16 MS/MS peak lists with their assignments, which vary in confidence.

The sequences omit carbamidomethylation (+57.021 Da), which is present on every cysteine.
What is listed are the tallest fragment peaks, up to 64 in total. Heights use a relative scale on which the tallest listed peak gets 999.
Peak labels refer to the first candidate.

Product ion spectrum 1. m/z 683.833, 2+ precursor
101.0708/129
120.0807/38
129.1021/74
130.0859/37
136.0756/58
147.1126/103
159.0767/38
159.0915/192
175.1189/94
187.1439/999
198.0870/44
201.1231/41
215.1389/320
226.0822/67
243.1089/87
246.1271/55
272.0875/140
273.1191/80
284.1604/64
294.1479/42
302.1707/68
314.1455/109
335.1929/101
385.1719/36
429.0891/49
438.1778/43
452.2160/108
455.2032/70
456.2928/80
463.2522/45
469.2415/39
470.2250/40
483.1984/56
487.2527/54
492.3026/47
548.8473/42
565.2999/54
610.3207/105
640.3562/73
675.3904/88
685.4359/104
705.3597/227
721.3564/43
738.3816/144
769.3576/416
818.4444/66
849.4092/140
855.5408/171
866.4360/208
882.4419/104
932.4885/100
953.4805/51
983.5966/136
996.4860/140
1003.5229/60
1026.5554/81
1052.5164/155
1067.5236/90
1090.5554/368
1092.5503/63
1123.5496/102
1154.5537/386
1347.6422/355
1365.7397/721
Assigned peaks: y7 at 866.4360, imm. W at 159.0915, y8 at 1052.5164, y6 at 738.3816, y7-NH3 at 849.4092, a1 at 101.0708, b3 at 314.1455, y5 at 610.3207, y1 at 147.1126, y9 at 1123.5496, y3 at 335.1929, b2 at 243.1089, y1-H2O at 129.1021, b2-NH3 at 226.0822, b4-NH3 at 483.1984, y4 at 463.2522, y6-NH3 at 721.3564, imm. F at 120.0807, y1-NH3 at 130.0859
What it could be:
1. QNAWQQFQSTK isolated at M+1 (0.99)
Formula: C60H88N18O19

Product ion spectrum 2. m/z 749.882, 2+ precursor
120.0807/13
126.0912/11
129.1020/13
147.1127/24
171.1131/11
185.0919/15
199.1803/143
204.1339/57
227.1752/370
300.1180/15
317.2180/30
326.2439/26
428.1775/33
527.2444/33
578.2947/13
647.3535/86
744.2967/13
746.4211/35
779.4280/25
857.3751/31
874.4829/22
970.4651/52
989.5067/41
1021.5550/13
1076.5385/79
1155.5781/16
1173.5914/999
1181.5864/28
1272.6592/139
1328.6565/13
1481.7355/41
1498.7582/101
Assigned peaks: p at 1498.7582, y10 at 1181.5864, y7 at 779.4280, y1 at 147.1127, y11 at 1328.6565, y1-H2O at 129.1020, y9 at 1021.5550, imm. F at 120.0807, b1 at 171.1131
What it could be:
1. [+42.0106]-KFCLEPTSFTVK (0.30)
2. K[+42.0106]FCLEPTSFTVK (0.05)
3. something else (0.65)
These differ only in where the modification sits.

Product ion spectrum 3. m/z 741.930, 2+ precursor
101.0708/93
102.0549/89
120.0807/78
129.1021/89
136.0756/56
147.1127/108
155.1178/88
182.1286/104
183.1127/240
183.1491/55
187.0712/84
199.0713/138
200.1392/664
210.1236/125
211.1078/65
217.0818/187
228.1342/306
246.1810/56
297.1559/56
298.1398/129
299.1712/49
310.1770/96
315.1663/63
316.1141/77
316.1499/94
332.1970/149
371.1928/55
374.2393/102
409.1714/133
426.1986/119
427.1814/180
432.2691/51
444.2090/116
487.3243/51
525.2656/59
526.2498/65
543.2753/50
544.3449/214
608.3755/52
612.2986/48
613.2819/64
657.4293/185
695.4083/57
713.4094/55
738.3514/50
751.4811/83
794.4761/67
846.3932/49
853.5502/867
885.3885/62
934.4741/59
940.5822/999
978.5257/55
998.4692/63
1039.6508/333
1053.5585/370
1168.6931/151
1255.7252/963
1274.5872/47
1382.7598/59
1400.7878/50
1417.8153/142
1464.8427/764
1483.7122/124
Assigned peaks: y9 at 940.5822, y12 at 1255.7252, y8 at 853.5502, a2 at 200.1392, y10 at 1039.6508, b2 at 228.1342, y5 at 544.3449, internal SE at 217.0818, y6 at 657.4293, b4-NH3 at 427.1814, y11 at 1168.6931, internal SE-H2O at 199.0713, b3-NH3 at 298.1398, b2-H2O at 210.1236, b4-H2O at 426.1986, b4 at 444.2090, y1 at 147.1127, y3 at 374.2393, internal VSE at 316.1499, a1 at 101.0708, y1-H2O at 129.1021, imm. E at 102.0549, b5-NH3 at 526.2498, b2-NH3 at 211.1078, b6-NH3 at 613.2819, b3 at 315.1663, b5-H2O at 525.2656, y2 at 246.1810, b3-H2O at 297.1559, b10-H2O at 978.5257, internal PVLGLQ at 608.3755, y4 at 487.3243, b5 at 543.2753, internal GLQ at 299.1712, b6-H2O at 612.2986
What it could be:
1. QVSEVSPVLGLQVK (0.75)
2. something else (0.25)

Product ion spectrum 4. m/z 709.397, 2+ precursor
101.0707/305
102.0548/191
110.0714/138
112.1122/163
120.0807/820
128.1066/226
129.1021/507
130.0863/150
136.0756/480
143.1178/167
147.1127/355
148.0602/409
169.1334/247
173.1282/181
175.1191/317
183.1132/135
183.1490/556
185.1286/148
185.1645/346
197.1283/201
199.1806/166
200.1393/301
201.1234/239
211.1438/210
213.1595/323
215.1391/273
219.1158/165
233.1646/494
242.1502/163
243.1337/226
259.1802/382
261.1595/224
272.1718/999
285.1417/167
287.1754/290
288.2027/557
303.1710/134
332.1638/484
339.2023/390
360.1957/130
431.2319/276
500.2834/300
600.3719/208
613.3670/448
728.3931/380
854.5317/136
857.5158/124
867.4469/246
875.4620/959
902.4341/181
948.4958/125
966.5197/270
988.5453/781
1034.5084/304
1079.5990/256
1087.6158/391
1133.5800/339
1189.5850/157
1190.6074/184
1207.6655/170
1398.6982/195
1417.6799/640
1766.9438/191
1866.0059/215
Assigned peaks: a2 at 183.1490, y1-H2O at 129.1021, imm. Y at 136.0756, b3 at 339.2023, y1 at 147.1127, imm. Q at 101.0707, y8 at 966.5197, y9 at 1079.5990, y7 at 867.4469, b2 at 211.1438, imm. E at 102.0548, y10 at 1207.6655, y1-NH3 at 130.0863, y8-H2O at 948.4958
What it could be:
1. [+26.0157]-ALQLVLLDESYK (0.35)
2. something else (0.65)

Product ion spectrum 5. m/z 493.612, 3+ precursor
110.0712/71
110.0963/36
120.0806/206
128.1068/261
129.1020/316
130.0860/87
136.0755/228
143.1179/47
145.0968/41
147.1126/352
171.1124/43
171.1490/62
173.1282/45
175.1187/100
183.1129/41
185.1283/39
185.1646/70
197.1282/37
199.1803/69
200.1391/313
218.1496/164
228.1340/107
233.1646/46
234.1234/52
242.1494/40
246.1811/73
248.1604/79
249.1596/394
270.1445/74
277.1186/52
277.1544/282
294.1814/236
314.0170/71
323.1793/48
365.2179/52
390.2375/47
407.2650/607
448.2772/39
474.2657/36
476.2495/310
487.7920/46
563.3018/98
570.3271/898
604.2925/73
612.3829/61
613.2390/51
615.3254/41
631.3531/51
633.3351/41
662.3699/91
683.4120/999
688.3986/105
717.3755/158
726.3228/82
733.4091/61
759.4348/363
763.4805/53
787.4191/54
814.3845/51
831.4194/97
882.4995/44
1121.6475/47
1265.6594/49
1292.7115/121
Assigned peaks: y1 at 147.1126, y1-H2O at 129.1020, a1 at 128.1068, y5 at 563.3018, y6 at 662.3699, y1-NH3 at 130.0860, y2 at 248.1604, imm. H at 110.0712, y7 at 733.4091, y6-NH3++ at 323.1793, b5 at 633.3351, b5-H2O at 615.3254, y4 at 448.2772
What it could be:
1. [+42.0106]-LKHPDLAVDVTTK (0.30)
2. something else (0.70)

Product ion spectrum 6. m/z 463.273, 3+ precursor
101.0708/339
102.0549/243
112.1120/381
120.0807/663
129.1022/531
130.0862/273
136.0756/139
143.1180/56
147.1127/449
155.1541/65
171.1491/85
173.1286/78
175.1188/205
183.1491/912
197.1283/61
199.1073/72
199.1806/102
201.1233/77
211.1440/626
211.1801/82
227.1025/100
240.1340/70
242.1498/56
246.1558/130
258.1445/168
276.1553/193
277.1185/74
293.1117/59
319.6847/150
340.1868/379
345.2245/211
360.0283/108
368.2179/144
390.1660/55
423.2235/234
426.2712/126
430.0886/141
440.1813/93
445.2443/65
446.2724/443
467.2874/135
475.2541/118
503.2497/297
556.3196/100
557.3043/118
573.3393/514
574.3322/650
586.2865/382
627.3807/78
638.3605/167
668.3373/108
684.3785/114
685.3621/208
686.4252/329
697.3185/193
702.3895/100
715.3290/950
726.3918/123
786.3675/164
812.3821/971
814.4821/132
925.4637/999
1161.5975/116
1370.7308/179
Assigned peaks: imm. F at 120.0807, y5 at 574.3322, y4 at 446.2724, imm. Q at 101.0708, y3 at 345.2245, y6-NH3 at 685.3621, y1 at 175.1188, y2 at 246.1558, y5-NH3 at 557.3043, y6-H2O at 684.3785, y5-H2O at 556.3196, y6 at 702.3895
What it could be:
1. KPTPFLQQTVAR isolated at M+2 (0.90)
Formula: C63H104N18O17

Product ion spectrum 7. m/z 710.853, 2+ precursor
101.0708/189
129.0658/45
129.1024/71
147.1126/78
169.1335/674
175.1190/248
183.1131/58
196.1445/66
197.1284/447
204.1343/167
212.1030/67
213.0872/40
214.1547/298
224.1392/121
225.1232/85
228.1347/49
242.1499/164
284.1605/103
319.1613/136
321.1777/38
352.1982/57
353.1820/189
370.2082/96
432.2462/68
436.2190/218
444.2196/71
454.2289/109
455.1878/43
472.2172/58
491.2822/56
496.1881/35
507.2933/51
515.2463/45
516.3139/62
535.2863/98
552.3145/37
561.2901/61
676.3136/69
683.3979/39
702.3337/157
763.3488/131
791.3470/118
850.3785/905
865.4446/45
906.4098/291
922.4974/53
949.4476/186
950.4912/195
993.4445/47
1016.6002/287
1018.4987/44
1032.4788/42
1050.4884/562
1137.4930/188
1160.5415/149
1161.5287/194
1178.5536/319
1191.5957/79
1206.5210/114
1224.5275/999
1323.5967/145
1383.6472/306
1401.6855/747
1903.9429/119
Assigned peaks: y8 at 850.3785, y10 at 1050.4884, y11 at 1178.5536, a2 at 214.1547, y11-NH3 at 1161.5287, b3-NH3 at 353.1820, a1 at 101.0708, y9 at 949.4476, y2 at 204.1343, b2 at 242.1499, y11-H2O at 1160.5415, y3 at 319.1613, y7 at 763.3488, b2-H2O at 224.1392, b4-NH3 at 454.2289, b3 at 370.2082, b2-NH3 at 225.1232, y1 at 147.1126, y1-H2O at 129.1024, y6 at 676.3136, y4 at 432.2462, y5 at 561.2901, b3-H2O at 352.1982, y10-H2O at 1032.4788, b5-H2O at 552.3145
What it could be:
1. QLQTVSSDELDGK isolated at M+1 (0.99)
Formula: C58H98N16O25

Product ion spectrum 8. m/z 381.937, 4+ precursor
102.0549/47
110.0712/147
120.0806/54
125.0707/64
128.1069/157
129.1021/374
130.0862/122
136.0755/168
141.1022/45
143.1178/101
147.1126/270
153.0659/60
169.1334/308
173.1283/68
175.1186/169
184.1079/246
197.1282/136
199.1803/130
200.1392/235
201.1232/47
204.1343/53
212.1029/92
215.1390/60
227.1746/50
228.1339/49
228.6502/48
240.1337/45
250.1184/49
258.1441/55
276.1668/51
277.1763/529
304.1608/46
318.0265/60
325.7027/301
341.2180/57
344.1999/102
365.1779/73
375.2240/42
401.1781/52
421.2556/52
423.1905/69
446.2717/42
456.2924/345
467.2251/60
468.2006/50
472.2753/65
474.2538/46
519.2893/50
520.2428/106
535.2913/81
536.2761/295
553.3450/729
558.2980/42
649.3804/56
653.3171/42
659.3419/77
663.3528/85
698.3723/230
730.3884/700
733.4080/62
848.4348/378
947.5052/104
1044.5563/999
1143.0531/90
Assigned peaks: none made
What it could be: not identified

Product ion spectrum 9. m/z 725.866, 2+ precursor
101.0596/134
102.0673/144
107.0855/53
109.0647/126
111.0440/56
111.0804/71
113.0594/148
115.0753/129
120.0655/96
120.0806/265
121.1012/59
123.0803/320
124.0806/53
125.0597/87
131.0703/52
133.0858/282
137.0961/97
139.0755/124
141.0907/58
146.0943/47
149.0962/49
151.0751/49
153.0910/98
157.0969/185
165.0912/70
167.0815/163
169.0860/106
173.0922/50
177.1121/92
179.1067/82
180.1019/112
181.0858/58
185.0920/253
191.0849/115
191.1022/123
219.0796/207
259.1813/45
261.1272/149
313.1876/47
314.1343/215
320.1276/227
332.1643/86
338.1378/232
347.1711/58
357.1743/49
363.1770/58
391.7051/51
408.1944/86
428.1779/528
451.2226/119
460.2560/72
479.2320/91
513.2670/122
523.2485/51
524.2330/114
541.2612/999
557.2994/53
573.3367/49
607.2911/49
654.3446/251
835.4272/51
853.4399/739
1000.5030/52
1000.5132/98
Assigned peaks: b5 at 541.2612, b8 at 853.4399, b4 at 428.1779, imm. F at 120.0806, b2 at 185.0920, b6 at 654.3446, y3 at 338.1378, y3-H2O at 320.1276, b3 at 314.1343, internal M[+15.9949]A at 219.0796, a2 at 157.0969, b2-H2O at 167.0815, internal IM[+15.9949] at 261.1272, y2 at 191.1022, a5 at 513.2670, y4 at 451.2226, internal M[+15.9949]A-CO at 191.0849, b5-NH3 at 524.2330, b9 at 1000.5132, y1 at 120.0655, internal AFIM[+15.9949] at 479.2320, internal IM[+15.9949]A at 332.1643, internal FIM[+15.9949] at 408.1944, internal IQAF at 460.2560, internal QAF at 347.1711, b8-H2O at 835.4272, b5-H2O at 523.2485, y2-H2O at 173.0922, internal ENL at 357.1743, internal IQA at 313.1876
What it could be:
1. [+42.0106]-AAENLIQAFIM[+15.9949]AT (0.85)
2. something else (0.15)
Formula: C64H103N15O21S

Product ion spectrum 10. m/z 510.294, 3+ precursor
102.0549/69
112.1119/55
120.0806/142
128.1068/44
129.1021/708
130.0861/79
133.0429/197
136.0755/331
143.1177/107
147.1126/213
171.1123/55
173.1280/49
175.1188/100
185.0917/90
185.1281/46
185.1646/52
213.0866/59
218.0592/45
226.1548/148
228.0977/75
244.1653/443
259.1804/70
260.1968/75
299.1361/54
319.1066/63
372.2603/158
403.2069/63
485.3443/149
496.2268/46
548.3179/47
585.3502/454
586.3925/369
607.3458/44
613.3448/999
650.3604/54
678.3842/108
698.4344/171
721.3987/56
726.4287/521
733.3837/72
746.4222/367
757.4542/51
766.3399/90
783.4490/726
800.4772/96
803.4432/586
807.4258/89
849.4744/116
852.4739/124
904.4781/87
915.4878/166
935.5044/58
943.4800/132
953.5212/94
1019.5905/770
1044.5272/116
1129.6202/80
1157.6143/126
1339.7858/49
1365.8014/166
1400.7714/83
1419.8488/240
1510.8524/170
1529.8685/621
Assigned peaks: b5 at 613.3448, b7 at 783.4490, y1-H2O at 129.1021, y7 at 803.4432, b6 at 726.4287, a5 at 585.3502, y2 at 244.1653, y5 at 586.3925, y6 at 746.4222, imm. Y at 136.0755, y1 at 147.1126, imm. C(cam) at 133.0429, a6 at 698.4344, a8 at 915.4878, y3 at 372.2603, y4 at 485.3443, y2-H2O at 226.1548, b8 at 943.4800, b10 at 1157.6143, b9 at 1044.5272, internal LG-CO at 143.1177, a10 at 1129.6202, y1-NH3 at 130.0861, b3 at 403.2069, internal GCT at 319.1066, internal LG at 171.1123, y12 at 1339.7858, internal GC at 218.0592
What it could be:
1. [+26.0157]-YGRPLLGCTIKPK (0.85)
2. something else (0.15)

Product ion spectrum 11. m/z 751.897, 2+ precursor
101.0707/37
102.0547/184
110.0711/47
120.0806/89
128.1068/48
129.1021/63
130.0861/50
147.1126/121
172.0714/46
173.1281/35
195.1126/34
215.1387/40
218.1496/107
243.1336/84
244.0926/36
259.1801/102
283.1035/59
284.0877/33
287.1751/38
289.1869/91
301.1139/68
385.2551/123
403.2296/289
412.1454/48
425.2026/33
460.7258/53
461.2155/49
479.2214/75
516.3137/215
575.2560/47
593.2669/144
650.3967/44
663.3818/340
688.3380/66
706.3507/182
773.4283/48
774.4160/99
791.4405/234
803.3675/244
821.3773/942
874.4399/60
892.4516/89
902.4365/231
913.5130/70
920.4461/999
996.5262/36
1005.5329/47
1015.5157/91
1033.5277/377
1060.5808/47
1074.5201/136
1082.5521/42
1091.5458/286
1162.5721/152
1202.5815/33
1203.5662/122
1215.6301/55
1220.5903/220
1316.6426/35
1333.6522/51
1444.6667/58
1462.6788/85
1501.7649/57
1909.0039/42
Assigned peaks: imm. E at 102.0547, y3 at 385.2551, imm. F at 120.0806, y8 at 913.5130, a1 at 128.1068, y9 at 1060.5808, b2-H2O at 195.1126, b4-H2O at 425.2026
What it could be:
1. [+42.0106]-LGETFNETAIPLR (0.35)
2. ELQVIDTGAVVACK (0.10)
3. something else (0.55)
Another sequence also explains some of the peaks.

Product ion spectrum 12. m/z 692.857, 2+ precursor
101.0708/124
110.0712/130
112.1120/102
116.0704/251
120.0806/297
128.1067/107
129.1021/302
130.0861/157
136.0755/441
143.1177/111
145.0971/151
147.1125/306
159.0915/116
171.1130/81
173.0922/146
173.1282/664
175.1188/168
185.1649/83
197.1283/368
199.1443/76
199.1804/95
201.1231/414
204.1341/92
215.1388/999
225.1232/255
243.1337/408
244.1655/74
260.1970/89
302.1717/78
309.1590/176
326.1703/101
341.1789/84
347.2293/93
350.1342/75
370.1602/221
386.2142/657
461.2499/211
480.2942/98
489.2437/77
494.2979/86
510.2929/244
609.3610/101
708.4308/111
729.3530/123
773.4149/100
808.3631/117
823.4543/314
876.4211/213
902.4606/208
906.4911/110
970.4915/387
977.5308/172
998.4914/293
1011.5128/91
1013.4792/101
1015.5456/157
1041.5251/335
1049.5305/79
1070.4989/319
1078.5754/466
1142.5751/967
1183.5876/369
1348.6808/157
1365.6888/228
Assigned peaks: a2 at 173.1282, y3 at 386.2142, b2 at 201.1231, a9 at 970.4915, y10 at 1183.5876, y9 at 1070.4989, imm. F at 120.0806, b9 at 998.4914, y7 at 876.4211, y1 at 175.1188, imm. H at 110.0712, y6 at 729.3530, internal LDP at 326.1703, y8 at 1013.4792
What it could be:
1. SLIGHFDLDPNR isolated at M+1 (0.99)
Formula: C61H94N18O19

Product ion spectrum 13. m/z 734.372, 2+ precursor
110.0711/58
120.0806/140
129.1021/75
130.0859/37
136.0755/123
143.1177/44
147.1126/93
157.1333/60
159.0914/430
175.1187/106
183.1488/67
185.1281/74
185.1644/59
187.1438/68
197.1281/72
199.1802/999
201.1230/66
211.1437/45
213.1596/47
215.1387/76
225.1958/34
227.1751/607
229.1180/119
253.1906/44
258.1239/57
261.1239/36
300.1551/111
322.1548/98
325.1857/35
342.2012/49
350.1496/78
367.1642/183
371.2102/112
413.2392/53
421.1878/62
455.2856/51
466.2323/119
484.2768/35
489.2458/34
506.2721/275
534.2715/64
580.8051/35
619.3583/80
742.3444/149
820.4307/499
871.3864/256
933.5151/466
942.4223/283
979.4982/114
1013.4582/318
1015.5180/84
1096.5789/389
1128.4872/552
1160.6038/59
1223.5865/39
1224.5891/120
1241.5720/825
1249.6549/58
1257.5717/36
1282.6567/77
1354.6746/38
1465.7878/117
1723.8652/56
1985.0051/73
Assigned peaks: a2 at 199.1802, y11 at 1241.5720, b2 at 227.1751, y10 at 1128.4872, y9 at 1013.4582, y8 at 942.4223, y7 at 871.3864, y3 at 367.1642, y6 at 742.3444, imm. F at 120.0806, y4 at 466.2323, internal LD at 229.1180, internal LDA at 300.1551, y1 at 147.1126, y1-H2O at 129.1021, internal LD-CO at 201.1230, internal ILDA at 413.2392, b4 at 455.2856, internal ILD at 342.2012, y1-NH3 at 130.0859
What it could be:
1. LILDAAEEFVGM[+31.9898]K (0.90)
Formula: C65H106N14O22S

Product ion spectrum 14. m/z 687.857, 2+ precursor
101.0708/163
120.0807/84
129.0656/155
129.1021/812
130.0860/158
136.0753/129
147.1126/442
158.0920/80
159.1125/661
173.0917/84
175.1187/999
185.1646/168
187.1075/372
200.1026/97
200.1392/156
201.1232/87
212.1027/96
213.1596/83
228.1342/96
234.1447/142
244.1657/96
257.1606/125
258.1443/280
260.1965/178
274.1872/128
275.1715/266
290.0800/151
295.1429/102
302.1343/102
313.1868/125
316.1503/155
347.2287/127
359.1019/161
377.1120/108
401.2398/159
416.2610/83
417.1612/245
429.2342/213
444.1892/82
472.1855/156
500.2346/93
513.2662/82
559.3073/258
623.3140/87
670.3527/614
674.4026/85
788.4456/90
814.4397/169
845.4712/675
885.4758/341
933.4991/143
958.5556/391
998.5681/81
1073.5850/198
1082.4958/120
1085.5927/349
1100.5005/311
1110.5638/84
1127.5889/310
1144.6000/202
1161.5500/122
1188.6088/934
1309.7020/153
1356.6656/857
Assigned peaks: y11 at 1188.6088, y1-H2O at 129.1021, y8 at 845.4712, a2 at 159.1125, y1 at 147.1126, y9 at 958.5556, b2 at 187.1075, y5 at 559.3073, b4 at 417.1612, y10 at 1073.5850, y1-NH3 at 130.0860, internal DLS at 316.1503, y2 at 234.1447, y3 at 347.2287, b3 at 302.1343, y7 at 788.4456
What it could be:
1. SVDDIGTKPDLSK (0.75)
2. something else (0.25)

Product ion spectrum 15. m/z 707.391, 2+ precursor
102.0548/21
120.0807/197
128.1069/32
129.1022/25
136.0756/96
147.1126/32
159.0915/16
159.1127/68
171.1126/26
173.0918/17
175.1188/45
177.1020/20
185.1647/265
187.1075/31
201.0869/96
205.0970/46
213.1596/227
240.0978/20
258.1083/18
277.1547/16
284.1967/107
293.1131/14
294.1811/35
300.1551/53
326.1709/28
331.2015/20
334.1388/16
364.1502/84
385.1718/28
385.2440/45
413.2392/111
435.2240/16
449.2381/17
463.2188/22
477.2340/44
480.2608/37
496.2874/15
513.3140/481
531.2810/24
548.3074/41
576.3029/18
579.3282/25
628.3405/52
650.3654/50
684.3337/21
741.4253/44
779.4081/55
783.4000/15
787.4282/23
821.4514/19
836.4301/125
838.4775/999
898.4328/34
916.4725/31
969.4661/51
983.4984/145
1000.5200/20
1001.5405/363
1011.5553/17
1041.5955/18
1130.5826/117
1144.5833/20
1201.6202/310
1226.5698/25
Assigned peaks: y7 at 838.4775, y4 at 513.3140, y8 at 1001.5405, b4 at 413.2392, imm. Y at 136.0756, internal EA at 201.0869, internal EAV at 300.1551, y5 at 628.3405, a4 at 385.2440, y1 at 175.1188, y6 at 741.4253, a5 at 548.3074, internal PLD at 326.1709, internal AV at 171.1126, internal EAVY at 463.2188, imm. E at 102.0548, y7-NH3 at 821.4514, b5 at 576.3029, internal EA-CO at 173.0918, y4-NH3 at 496.2874
What it could be:
1. LEAVYPLDPLQR (0.75)
2. something else (0.25)

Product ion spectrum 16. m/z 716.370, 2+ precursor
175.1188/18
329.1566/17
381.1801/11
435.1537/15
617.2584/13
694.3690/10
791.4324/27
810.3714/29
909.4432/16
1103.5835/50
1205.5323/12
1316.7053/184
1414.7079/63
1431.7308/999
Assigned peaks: p at 1431.7308, y13 at 1316.7053, y11 at 1103.5835, y1 at 175.1188, b3 at 329.1566
What it could be:
1. N[+0.9840]GRPSGAAEVVFAR (0.90)
Formula: C61H98N20O20

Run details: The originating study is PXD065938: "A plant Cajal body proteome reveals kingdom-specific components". Material from Nicotiana benthamiana was analysed. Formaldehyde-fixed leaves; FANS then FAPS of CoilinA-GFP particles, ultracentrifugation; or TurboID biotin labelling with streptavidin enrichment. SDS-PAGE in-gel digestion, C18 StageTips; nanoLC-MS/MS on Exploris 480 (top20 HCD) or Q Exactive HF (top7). Digest: trypsin. These are deconvoluted peaks, so an ion of higher charge, the precursor included, can appear at its 1+ m/z.